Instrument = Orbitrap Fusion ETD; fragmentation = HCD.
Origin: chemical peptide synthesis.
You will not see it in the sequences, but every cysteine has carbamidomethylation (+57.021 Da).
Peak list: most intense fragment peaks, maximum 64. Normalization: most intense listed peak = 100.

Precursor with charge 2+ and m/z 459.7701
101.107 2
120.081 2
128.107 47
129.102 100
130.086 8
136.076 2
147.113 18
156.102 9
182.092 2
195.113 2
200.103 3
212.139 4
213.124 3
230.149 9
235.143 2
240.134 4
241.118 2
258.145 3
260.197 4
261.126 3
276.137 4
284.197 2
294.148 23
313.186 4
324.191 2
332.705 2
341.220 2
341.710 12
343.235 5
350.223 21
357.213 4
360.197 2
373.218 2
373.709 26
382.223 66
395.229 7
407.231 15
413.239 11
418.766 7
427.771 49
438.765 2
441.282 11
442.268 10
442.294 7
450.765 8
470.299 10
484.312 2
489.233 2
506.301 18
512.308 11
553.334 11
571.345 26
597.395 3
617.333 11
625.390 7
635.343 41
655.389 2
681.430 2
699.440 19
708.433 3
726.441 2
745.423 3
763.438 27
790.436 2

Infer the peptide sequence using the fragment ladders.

The precursor appears at m/z 459.7701 with charge 2+; its neutral mass is 917.526 Da.

y ladder (C-terminus first), start = water + proton (19.018):
y1 147.113: +128.095 = K
y2 294.148: +147.035 = M(+15.99)
y3 407.231: +113.083 = L/I
y4 506.301: +99.070 = V
y5 635.343: +129.042 = E
y6 763.438: +128.095 = K
Beyond the last y ion, up to the whole peptide (MH+): 155.09 = L/I with the terminal +42.01

Starting from a proton (1.007), the b series reads from the N-terminus:
b1 156.102: +155.095 = L/I with the terminal +42.01
b2 284.197: +128.095 = K
b3 413.239: +129.042 = E
b4 512.308: +99.069 = V
b5 625.390: +113.082 = L/I
The whole peptide (MH+ - H2O) lies 275.13 above the last b ion, matching a gap (could be F + Q, or K + M(+15.99), in either order)

So the match is (ac)-IKEVIM(ox)K, and its mass works out to 917.526 Da. The steps do not tell L from I, so the letters chosen there are not shown by the ladders.

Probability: 0.90
Ions assigned:
147.11 y1 +K
294.15 y2 +M(ox)
407.23 y3 +I
506.30 y4 +V
635.34 y5 +E
763.44 y6 +K
382.22 y6++
156.10 b1 +(ac)-I
284.20 b2 +K
413.24 b3 +E
512.31 b4 +V
625.39 b5 +I
129.10 y1-H2O
130.09 y1-NH3
230.15 y2-CH4SO
276.14 y2-H2O
343.24 y3-CH4SO
571.35 y5-CH4SO
617.33 y5-H2O
699.44 y6-CH4SO
745.42 y6-H2O
350.22 y6-CH4SO++
373.22 y6-H2O++
373.71 y6-NH3++
395.23 b3-H2O
708.43 b6-CH4SO
128.11 a1
484.31 a4
597.40 a5
427.77 prec-CH4SO++
450.77 prec-H2O++
240.13 int. KE-H2O
258.15 int. KE
261.13 int. IM(ox)
357.21 int. KEV
360.20 int. VIM(ox)
470.30 int. KEVI
101.11 imm(K)